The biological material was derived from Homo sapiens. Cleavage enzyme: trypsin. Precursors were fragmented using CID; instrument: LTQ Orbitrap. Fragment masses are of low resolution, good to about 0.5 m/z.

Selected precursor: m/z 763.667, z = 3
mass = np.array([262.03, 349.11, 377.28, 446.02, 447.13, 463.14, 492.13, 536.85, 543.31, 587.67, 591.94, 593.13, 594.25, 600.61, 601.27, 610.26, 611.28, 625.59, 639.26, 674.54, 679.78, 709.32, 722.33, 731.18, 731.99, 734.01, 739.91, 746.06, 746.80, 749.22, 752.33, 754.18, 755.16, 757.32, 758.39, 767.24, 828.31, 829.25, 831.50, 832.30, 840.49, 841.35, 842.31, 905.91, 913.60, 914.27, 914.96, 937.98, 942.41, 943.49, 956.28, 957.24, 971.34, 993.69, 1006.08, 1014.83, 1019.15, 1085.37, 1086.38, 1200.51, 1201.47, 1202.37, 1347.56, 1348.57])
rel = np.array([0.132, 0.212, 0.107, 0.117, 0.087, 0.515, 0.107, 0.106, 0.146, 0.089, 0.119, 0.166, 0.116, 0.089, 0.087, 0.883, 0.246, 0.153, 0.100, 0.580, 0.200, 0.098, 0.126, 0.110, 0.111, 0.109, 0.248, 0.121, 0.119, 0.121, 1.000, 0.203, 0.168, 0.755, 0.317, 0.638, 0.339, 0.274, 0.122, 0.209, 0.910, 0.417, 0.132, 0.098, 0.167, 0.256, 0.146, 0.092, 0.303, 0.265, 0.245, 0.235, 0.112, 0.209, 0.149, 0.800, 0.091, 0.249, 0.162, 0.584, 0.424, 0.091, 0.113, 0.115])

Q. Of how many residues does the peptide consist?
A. Residues: 17.

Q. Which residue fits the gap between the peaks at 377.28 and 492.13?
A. The distance between the peaks is 114.85, which fits the residue mass of aspartate (D), 115.03.

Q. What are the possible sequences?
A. (tmt)-FDFDSDEDFNAFFNSSR (high, 99%)

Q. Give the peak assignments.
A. b12^2+ = 840.49 | y5 = 610.26 | b15^2+ = 1014.83 | y6 = 757.32 | b11^2+ = 767.24 | b8 = 1200.51 | b9^2+ = 674.54 | y4 = 463.14 | b8 M+1 = 1201.47 | y7 = 828.31 | y6 M+1 = 758.39 | y8 = 942.41 | b7 = 1085.37 | b6 = 956.28 | y3 = 349.11 | b4 = 754.18 | b7 M+1 = 1086.38 | y2 = 262.03 | b10-H2O^2+ = 722.33 | b12-H2O^2+ = 831.50 | b9 M+1 = 1348.57 | b9 = 1347.56 | b14^2+ = 971.34 | b10^2+ = 731.18 | b1 = 377.28 | b2 = 492.13 | b3 = 639.26 | b8^2+ = 600.61

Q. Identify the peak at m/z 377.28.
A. You are looking at b1 at m/z 377.28, which corresponds to the first residue (F), charge 1+.

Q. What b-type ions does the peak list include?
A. b1, b2, b3, b4, b6, b7, b8, b9, b10, b11, b12, b14 and b15.

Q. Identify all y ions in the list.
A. y2, y3, y4, y5, y6, y7 and y8.